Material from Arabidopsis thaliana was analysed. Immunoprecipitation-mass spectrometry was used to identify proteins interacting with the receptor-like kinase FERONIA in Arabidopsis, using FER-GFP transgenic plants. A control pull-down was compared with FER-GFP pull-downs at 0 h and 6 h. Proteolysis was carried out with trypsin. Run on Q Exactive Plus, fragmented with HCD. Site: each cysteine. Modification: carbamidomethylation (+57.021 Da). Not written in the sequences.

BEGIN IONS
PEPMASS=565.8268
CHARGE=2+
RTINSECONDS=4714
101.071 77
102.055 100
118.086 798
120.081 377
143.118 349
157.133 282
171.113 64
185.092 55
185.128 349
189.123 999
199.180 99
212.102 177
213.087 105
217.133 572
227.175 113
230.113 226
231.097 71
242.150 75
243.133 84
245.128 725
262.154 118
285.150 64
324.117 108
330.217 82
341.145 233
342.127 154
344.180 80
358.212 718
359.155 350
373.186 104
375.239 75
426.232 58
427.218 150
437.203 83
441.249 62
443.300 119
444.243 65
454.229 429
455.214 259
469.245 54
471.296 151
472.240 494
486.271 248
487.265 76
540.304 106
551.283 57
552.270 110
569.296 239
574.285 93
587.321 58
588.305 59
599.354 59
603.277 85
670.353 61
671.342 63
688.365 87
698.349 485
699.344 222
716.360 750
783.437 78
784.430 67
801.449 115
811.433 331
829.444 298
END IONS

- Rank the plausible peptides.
  QTELPFLLAV
ID confidence: 99%

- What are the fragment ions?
  189.123 [y2], 118.086 [y1], 716.360 [b6], 245.128 [int PF], 358.212 [int LPF], 217.133 [int PF-CO], 472.240 [b4], 698.349 [b6-H2O], 454.229 [b4-H2O], 120.081 [imm. F], 359.155 [b3], 185.128 [int LA], 811.433 [b7-H2O], 829.444 [b7], 157.133 [int LA-CO], 455.214 [b4-NH3], 569.296 [b5], 341.145 [b3-H2O], 230.113 [b2], 212.102 [b2-H2O], 342.127 [b3-NH3], 471.296 [int LPFL], 801.449 [a7], 227.175 [int LL], 552.270 [b5-NH3], 213.087 [b2-NH3], 102.055 [imm. E], 199.180 [int LL-CO], 688.365 [a6], 243.133 [int EL], 344.180 [int TEL], 101.071 [a1], 231.097 [int TE], 444.243 [a4], 171.113 [y2-H2O], 551.283 [b5-H2O]

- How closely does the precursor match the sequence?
  The calculated value is m/z 565.8264, and the resulting error is +0.7 ppm.

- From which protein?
  Elongation factor Tu, chloroplastic (TUFA, P17745), residues 283 to 292 (shared; other genes: 2).

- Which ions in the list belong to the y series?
  y1 and y2.